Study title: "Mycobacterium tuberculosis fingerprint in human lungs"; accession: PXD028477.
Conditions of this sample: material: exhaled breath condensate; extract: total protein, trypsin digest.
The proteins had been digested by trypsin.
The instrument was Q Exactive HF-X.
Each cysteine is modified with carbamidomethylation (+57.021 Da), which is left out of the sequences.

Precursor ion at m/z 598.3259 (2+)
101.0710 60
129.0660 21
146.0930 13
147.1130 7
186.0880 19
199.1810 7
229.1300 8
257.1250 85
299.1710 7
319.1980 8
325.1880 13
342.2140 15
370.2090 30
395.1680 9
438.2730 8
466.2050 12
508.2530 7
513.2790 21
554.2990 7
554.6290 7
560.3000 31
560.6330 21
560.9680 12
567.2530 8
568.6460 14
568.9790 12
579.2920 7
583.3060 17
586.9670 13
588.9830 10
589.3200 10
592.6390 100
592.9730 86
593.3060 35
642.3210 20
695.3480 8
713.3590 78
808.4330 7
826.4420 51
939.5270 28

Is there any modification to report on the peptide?
The answer is no.

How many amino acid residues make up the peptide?
Residue count: 12.

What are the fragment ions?
y1 at 147.1130; y3 at 319.1980; y5 at 513.2790; y6 at 642.3210; y7 at 713.3590; y8 at 826.4420; y9 at 939.5270; b2 at 129.0660; b3 at 257.1250; b4 at 370.2090; y7-H2O at 695.3480; y8-H2O at 808.4330; y11-NH3++ at 554.2990; a2 at 101.0710; a3 at 229.1300; a4 at 342.2140; precursor-H2O++ at 589.3200; internal GQ at 186.0880; internal GQL at 299.1710; internal AEGH at 395.1680

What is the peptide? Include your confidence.
AGQLIAEGHATK, 0.99

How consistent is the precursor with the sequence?
Calculation gives m/z 598.3251, hence an error of +1.3 ppm.

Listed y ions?
y1, y3, y5, y6, y7, y8 and y9.